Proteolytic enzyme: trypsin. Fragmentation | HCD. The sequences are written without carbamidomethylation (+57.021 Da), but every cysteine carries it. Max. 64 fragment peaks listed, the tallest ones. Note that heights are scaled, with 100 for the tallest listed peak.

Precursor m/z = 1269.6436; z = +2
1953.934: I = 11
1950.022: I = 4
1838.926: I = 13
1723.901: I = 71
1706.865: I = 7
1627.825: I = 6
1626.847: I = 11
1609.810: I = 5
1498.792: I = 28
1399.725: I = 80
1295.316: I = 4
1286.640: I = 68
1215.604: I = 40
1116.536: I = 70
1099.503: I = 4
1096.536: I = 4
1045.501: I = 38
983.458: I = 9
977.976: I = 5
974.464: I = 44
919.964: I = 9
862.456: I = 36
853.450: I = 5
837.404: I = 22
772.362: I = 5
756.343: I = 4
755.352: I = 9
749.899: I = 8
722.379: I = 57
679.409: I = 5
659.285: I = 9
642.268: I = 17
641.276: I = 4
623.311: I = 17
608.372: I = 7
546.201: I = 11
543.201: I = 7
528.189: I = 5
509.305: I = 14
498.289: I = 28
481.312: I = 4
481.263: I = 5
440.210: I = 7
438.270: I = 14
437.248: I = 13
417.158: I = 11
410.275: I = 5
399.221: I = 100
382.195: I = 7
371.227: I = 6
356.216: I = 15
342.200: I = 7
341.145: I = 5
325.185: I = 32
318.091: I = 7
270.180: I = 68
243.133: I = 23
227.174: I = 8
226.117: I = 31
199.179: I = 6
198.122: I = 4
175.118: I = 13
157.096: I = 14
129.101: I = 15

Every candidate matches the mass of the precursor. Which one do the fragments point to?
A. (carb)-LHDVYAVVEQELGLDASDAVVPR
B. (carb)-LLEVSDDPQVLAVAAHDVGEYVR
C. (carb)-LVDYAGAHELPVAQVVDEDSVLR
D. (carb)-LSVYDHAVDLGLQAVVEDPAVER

B fits best.

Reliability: 0.99
Assignments: {"a1+": 129.10, "b1+": 157.10, "y1+": 175.12, "internal PQ-CO": 198.12, "internal PQ": 226.12, "internal LE": 243.13, "b2+": 270.18, "internal SDD": 318.09, "internal PQV": 325.19, "internal DPQ": 341.15, "internal LEV": 342.20, "a3+": 371.23, "b3+": 399.22, "internal VSDD": 417.16, "y3+": 437.25, "internal PQVL": 438.27, "internal DPQV": 440.21, "b4+": 498.29, "internal PQVLA": 509.31, "internal PQVLAV": 608.37, "y5+": 623.31, "y6+": 722.38, "y14++": 749.90, "y7+": 837.40, "y16-H2O++": 853.45, "y16++": 862.46, "y17++": 919.96, "y8+": 974.46, "y9+": 1045.50, "y10-NH3+": 1099.50, "y10+": 1116.54, "y11+": 1215.60, "y12+": 1286.64, "y13+": 1399.73, "y14+": 1498.79, "y15-NH3+": 1609.81, "y15+": 1626.85, "y16-NH3+": 1706.87, "y16+": 1723.90, "y17+": 1838.93}